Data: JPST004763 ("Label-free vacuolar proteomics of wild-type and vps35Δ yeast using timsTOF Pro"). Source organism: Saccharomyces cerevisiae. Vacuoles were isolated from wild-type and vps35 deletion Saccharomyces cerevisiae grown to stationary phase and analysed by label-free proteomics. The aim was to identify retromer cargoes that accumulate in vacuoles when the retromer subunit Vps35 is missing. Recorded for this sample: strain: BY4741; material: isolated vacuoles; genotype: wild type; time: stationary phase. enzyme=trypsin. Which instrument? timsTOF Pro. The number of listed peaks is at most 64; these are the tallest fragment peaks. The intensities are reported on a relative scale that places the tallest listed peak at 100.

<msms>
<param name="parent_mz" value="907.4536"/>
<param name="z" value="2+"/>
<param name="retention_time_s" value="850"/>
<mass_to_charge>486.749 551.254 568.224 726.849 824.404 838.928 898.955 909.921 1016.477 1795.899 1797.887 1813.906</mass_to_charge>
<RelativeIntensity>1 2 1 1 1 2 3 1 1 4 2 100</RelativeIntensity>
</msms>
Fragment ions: y7 at 824.404 | y15^2 at 838.928 | b5 at 551.254 | b9-18^2 at 486.749 | p-17^2 at 898.955 | p at 1813.906
Proposed sequence: HLGNEPQTLSEVSFQK
Estimated confidence: low, 60%
Alternatives: -
Precursor neutral mass: 1812.893 Da